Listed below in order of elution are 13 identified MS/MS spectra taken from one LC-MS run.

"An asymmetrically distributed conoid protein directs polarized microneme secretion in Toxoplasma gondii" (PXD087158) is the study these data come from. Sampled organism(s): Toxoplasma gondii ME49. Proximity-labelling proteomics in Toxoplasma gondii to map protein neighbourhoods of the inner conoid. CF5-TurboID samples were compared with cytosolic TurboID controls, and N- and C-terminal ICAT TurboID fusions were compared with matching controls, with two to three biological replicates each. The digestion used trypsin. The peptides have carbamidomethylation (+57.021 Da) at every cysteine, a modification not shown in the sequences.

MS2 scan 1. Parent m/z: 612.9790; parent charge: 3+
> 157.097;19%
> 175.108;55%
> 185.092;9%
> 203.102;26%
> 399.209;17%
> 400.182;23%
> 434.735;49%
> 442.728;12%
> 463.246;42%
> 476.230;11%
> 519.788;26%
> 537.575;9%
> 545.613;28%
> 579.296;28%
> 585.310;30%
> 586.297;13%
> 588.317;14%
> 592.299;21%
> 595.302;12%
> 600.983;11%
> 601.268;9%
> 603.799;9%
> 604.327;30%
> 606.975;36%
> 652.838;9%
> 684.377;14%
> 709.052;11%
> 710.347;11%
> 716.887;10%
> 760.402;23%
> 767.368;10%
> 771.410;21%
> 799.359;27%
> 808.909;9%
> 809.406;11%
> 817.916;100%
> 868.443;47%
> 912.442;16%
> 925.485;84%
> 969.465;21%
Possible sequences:
  TTDSKEHIGPSVSVHSR, probability 99%
Matched intensity: 82%
Peak assignments: y3 = 399.209 | y5 = 585.310 | y6 = 684.377 | y7 = 771.410 | y8^2 = 434.735 | y9 = 925.485 | y9^2 = 463.246 | y10^2 = 519.788 | y11^2 = 588.317 | y12^2 = 652.838 | y13^2 = 716.887 | y14^2 = 760.402 | y15^2 = 817.916 | y15^3 = 545.613 | y16^2 = 868.443 | y16^3 = 579.296 | b2 = 203.102 | b7 = 799.359 | b7^2 = 400.182 | b8 = 912.442 | b9 = 969.465 | y15-H2O^2 = 808.909 | y15-NH3^2 = 809.406 | b2-H2O = 185.092 | b9-H2O^2 = 476.230 | a2 = 175.108 | precursor-H2O^3 = 606.975

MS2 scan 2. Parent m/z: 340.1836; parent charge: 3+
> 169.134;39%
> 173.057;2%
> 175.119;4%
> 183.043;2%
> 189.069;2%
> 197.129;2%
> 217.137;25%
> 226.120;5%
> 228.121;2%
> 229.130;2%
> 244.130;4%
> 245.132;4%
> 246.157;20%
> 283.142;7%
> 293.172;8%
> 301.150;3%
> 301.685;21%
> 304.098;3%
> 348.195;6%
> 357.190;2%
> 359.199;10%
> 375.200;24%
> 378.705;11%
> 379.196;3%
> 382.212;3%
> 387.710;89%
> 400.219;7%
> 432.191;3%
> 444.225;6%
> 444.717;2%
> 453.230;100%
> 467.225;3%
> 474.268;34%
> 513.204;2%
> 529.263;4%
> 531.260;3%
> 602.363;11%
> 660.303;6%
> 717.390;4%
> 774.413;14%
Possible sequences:
  LMGDKVEAR, probability 99%
Matched intensity: 83%
Peak assignments: y1 = 175.119 | y2 = 246.157 | y3 = 375.200 | y4 = 474.268 | y5 = 602.363 | y5^2 = 301.685 | y6 = 717.390 | y6^2 = 359.199 | y7 = 774.413 | y7^2 = 387.710 | y8^2 = 453.230 | b2 = 245.132 | y2-NH3 = 229.130 | y3-H2O = 357.190 | y5-NH3^2 = 293.172 | y7-H2O^2 = 378.705 | y7-NH3^2 = 379.196 | y8-H2O^2 = 444.225 | y8-NH3^2 = 444.717 | a2 = 217.137 | internal-GD = 173.057 | internal-MG = 189.069 | internal-DK = 244.130 | internal-GDK = 301.150 | internal-MGD = 304.098 | internal-GDKV = 400.219 | internal-MGDK = 432.191

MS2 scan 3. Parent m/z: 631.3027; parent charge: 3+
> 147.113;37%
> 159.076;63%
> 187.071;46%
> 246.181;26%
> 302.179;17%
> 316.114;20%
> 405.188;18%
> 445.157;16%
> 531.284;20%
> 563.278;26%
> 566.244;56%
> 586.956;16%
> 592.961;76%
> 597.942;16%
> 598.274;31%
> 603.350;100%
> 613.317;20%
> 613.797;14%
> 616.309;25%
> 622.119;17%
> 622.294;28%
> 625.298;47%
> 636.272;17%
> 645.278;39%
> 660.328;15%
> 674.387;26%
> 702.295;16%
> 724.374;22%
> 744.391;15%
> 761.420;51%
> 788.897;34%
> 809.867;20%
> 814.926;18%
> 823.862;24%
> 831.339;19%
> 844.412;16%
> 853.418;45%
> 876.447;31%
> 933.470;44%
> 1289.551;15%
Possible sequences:
  DAEEKEEKGDSAPPYVK, probability 99%
Matched intensity: 79%
Peak assignments: y1 = 147.113 | y2 = 246.181 | y5 = 603.350 | y5^2 = 302.179 | y6 = 674.387 | y7 = 761.420 | y8 = 876.447 | y9 = 933.470 | y10^2 = 531.284 | y12^2 = 660.328 | y13^2 = 724.374 | y14^2 = 788.897 | y15^2 = 853.418 | y16^3 = 592.961 | b2 = 187.071 | b3 = 316.114 | b4 = 445.157 | b6 = 702.295 | b7 = 831.339 | b10^2 = 566.244 | b12 = 1289.551 | b12^2 = 645.278 | b15^2 = 823.862 | y7-NH3 = 744.391 | y15-H2O^2 = 844.412 | b12-H2O^2 = 636.272 | a2 = 159.076 | precursor-H2O^3 = 625.298

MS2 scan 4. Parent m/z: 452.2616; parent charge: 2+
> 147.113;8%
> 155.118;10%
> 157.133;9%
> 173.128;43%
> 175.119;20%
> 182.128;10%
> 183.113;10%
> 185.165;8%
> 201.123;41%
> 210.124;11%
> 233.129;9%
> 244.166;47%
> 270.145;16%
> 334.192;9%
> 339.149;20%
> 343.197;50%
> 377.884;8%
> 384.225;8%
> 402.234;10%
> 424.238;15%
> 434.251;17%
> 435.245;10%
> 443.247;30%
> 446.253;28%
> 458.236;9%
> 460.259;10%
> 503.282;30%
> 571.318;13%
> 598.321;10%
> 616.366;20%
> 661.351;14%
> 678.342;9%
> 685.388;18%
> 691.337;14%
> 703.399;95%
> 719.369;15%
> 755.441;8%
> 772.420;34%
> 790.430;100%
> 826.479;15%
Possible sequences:
  LSSLTGTPK, probability 99%
Matched intensity: 62%
Peak assignments: y1 = 147.113 | y2 = 244.166 | y4 = 402.234 | y5 = 503.282 | y6 = 616.366 | y7 = 703.399 | y8 = 790.430 | b2 = 201.123 | y4-H2O = 384.225 | y7-H2O = 685.388 | y7-H2O^2 = 343.197 | y8-H2O = 772.420 | b2-H2O = 183.113 | b3-H2O = 270.145 | a2 = 173.128

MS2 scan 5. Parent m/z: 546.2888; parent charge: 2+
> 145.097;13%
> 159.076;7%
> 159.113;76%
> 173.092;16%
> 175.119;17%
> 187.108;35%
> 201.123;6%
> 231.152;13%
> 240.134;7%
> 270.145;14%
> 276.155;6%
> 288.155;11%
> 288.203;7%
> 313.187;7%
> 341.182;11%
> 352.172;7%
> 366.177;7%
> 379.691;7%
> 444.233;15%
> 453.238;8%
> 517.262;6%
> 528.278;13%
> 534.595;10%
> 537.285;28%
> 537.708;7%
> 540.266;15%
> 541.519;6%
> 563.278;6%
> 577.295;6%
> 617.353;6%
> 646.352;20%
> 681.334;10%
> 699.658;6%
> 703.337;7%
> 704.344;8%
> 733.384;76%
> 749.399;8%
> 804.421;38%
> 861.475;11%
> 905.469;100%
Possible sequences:
  SVTASTQELR, probability 99%
Matched intensity: 75%
Peak assignments: y1 = 175.119 | y2 = 288.203 | y5 = 646.352 | y6 = 733.384 | y7 = 804.421 | y8 = 905.469 | y8^2 = 453.238 | b2 = 187.108 | b3 = 288.155 | y4-NH3 = 528.278 | y8-H2O^2 = 444.233 | b3-H2O = 270.145 | b4-H2O = 341.182 | a2 = 159.113 | precursor-H2O^2 = 537.285 | internal-TA-CO = 145.097 | internal-AS = 159.076 | internal-TA = 173.092 | internal-VT = 201.123

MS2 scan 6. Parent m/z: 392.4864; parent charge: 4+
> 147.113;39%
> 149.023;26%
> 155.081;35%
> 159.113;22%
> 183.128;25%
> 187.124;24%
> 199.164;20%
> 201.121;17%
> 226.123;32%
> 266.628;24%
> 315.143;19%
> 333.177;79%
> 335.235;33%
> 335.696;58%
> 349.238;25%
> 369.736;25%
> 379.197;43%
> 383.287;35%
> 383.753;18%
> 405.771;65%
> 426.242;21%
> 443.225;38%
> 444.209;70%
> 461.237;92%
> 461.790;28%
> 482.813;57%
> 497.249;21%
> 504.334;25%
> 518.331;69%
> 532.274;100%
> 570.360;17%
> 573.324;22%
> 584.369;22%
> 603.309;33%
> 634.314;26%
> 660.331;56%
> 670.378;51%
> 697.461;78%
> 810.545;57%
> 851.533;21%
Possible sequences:
  KKVEVLLPGAAQGEK, probability 99%
Matched intensity: 56%
Peak assignments: y1 = 147.113 | y3 = 333.177 | y4 = 461.237 | y5 = 532.274 | y6 = 603.309 | y7 = 660.331 | y8^2 = 379.197 | b6 = 697.461 | b6^2 = 349.238 | b7 = 810.545 | b9^2 = 482.813 | b10^2 = 518.331 | y4-H2O = 443.225 | y4-NH3 = 444.209 | internal-PG = 155.081

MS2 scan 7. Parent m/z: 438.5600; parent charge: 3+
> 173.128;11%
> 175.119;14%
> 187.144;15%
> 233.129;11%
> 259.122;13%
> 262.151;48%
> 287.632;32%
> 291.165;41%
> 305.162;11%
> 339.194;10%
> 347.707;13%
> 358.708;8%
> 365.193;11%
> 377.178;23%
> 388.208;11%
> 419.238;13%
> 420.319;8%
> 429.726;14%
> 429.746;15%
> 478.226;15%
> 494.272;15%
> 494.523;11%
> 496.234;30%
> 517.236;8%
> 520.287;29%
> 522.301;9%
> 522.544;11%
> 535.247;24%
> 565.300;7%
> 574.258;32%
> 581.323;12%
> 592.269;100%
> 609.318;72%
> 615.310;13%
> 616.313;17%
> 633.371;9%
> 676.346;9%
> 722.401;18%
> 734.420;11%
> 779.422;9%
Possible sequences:
  GAVHMLLGGTDSR, probability 99%
Matched intensity: 60%
Peak assignments: y1 = 175.119 | y2 = 262.151 | y3 = 377.178 | y4 = 478.226 | y5 = 535.247 | y6 = 592.269 | b4 = 365.193 | b5 = 496.234 | b6 = 609.318 | b6^2 = 305.162 | b7 = 722.401 | b8 = 779.422 | y5-H2O = 517.236 | y5-H2O^2 = 259.122 | y6-H2O = 574.258 | y6-H2O^2 = 287.632 | a6 = 581.323

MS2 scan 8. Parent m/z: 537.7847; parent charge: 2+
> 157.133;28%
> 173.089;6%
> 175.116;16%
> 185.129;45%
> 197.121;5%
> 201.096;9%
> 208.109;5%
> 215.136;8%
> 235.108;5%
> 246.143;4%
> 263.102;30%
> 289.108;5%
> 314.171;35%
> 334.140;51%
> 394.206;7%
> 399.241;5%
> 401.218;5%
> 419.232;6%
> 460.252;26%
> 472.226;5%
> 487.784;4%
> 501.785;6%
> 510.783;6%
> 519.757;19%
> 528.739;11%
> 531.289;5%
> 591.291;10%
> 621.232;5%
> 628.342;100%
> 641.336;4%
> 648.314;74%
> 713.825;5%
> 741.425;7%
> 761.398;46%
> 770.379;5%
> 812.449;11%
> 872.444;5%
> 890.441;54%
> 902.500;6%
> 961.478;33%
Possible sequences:
  IAEIGMGLDR, probability 99%
Matched intensity: 49%
Peak assignments: y4 = 460.252 | y5 = 591.291 | y6 = 648.314 | y7 = 761.398 | y8 = 890.441 | y9 = 961.478 | b2 = 185.129 | b3 = 314.171 | a2 = 157.133

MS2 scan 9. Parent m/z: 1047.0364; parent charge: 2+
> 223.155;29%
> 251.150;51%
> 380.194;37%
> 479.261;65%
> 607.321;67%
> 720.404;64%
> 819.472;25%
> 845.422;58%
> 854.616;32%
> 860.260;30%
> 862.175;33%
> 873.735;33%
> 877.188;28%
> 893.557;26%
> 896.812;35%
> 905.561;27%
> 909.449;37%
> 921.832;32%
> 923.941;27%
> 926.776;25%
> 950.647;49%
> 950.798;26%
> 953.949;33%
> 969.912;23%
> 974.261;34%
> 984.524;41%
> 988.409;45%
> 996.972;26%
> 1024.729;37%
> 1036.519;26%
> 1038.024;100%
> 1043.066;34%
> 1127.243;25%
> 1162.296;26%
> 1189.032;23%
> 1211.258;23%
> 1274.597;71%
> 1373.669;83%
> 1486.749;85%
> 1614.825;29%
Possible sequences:
  HIEVQIVGDEDGQAVALSGR, probability 90%
Matched intensity: 42%
Peak assignments: y13 = 1274.597 | y14 = 1373.669 | y15 = 1486.749 | b2 = 251.150 | b3 = 380.194 | b4 = 479.261 | b5 = 607.321 | b6 = 720.404 | b7 = 819.472 | a2 = 223.155 | precursor-H2O^2 = 1038.024

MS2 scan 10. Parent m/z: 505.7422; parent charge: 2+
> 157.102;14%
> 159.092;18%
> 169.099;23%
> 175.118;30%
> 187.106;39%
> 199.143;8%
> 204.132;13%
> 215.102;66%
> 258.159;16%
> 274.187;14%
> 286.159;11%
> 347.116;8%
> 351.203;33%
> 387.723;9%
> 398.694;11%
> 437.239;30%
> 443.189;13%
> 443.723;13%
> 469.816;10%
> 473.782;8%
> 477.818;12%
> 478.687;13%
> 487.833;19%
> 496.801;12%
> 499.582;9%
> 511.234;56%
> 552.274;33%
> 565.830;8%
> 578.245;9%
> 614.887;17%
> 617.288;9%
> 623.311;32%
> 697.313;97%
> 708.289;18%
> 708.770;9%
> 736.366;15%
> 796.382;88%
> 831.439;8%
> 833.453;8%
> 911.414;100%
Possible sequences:
  VDVWCFGK, probability 99%
Matched intensity: 55%
Peak assignments: y2 = 204.132 | y3 = 351.203 | y4 = 511.234 | y5 = 697.313 | y6 = 796.382 | y6^2 = 398.694 | y7 = 911.414 | b2 = 215.102 | a2 = 187.106 | internal-WC = 347.116 | imm. W = 159.092

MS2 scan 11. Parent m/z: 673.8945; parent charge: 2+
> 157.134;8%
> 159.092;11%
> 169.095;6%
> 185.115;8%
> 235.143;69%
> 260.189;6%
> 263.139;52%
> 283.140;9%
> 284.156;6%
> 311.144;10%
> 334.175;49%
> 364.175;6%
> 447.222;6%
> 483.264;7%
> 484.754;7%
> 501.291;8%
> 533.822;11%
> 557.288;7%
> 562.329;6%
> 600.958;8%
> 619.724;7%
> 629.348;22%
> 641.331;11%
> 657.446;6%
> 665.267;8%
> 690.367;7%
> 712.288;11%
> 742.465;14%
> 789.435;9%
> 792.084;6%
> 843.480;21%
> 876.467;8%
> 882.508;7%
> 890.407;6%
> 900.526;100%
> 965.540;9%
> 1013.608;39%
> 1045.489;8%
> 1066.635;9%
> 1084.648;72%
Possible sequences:
  YVALGTLQQVVR, probability 90%
Matched intensity: 60%
Peak assignments: y8 = 900.526 | y9 = 1013.608 | y10 = 1084.648 | b2 = 263.139 | b3 = 334.175 | y8-H2O = 882.508 | y10-H2O = 1066.635 | y10-H2O^2 = 533.822 | a2 = 235.143

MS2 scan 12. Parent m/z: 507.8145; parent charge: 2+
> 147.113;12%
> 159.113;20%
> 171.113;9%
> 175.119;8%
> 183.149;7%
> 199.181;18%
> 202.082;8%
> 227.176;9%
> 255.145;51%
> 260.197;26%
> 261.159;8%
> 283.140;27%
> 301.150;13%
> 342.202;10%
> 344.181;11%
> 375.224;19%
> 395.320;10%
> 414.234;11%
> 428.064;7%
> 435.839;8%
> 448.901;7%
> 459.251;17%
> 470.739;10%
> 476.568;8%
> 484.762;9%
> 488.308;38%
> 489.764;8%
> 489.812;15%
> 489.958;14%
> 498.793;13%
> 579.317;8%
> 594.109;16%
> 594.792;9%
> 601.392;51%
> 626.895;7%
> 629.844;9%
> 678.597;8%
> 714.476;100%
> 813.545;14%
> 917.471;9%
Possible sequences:
  GGSVLLIDLK, probability 99%
Matched intensity: 54%
Peak assignments: y1 = 147.113 | y2 = 260.197 | y3 = 375.224 | y4 = 488.308 | y5 = 601.392 | y6 = 714.476 | y7 = 813.545 | b3 = 202.082 | b4 = 301.150 | b5 = 414.234 | b4-H2O = 283.140 | internal-LL-CO = 199.181 | internal-LL = 227.176 | internal-LID = 342.202

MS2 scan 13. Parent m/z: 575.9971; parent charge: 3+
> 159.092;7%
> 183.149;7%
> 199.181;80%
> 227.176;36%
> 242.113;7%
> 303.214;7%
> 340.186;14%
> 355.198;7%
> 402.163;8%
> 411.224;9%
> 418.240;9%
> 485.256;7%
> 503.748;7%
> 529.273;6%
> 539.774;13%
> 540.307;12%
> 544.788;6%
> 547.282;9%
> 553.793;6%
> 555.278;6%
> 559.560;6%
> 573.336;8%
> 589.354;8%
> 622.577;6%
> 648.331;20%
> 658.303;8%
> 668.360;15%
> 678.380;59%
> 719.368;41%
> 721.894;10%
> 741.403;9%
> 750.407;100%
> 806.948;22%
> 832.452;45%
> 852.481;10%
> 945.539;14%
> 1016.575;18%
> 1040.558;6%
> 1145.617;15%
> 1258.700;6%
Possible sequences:
  ILGSPIEAIIATEDRK, probability 99%
Matched intensity: 79%
Peak assignments: y2 = 303.214 | y3 = 418.240 | y4 = 547.282 | y5 = 648.331 | y6 = 719.368 | y7 = 832.452 | y8 = 945.539 | y9 = 1016.575 | y10 = 1145.617 | y11 = 1258.700 | y12^2 = 678.380 | y13^2 = 721.894 | y14^2 = 750.407 | y15^2 = 806.948 | b2 = 227.176 | y4-H2O = 529.273 | y14-H2O^2 = 741.403 | a2 = 199.181 | internal-GSP = 242.113 | internal-PIE = 340.186 | internal-LGSP = 355.198 | internal-PIEA = 411.224